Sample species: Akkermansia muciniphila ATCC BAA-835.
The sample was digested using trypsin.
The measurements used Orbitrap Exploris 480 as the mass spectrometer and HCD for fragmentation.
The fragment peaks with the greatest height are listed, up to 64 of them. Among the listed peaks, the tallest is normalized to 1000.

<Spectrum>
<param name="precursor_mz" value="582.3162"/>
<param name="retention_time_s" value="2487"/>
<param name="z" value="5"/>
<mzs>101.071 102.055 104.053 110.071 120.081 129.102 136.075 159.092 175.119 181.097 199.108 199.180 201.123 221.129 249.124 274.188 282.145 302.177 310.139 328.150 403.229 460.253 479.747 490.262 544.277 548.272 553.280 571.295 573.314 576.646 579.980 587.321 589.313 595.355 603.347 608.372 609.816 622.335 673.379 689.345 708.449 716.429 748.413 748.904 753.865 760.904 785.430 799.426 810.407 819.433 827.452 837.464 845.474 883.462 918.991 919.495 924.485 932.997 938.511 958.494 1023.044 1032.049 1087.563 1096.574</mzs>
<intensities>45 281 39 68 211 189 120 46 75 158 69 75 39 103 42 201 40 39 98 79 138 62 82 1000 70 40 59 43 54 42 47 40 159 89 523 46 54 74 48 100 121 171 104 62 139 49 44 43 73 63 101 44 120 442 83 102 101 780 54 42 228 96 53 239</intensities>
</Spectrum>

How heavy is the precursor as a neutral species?
2906.545 Da, which is the difference m/z − 1.00728 multiplied by 5.

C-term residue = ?
Arginine, R.

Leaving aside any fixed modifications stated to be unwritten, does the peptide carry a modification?
Nope.

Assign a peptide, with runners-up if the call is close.
1. KAKDAELSDFIYRVEVPTELISEVR - 99%

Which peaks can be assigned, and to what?
imm E 102.055
imm F 120.081
imm Y 136.075
y1 175.119
internal-PT-H2O 181.097
internal-PT 199.108
internal-LS 201.123
y2 274.188
y5(2+) 302.177
internal-PTE-H2O 310.139
internal-PTE 328.150
y3 403.229
b9(2+) 479.747
y4 490.262
b10-H2O(2+) 544.277
b10(2+) 553.280
b15(3+) 589.313
y5 603.347
b11(2+) 609.816
b16(3+) 622.335
y6 716.429
y7 845.474
b15(2+) 883.462
b16-NH3(2+) 924.485
b16(2+) 932.997
b9 958.494
b18-H2O(2+) 1023.044
b18(2+) 1032.049
b19(2+) 1096.574

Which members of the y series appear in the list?
y1, y2, y3, y4, y5, y6 and y7.

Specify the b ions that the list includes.
b9, b10, b11, b15, b16, b18 and b19.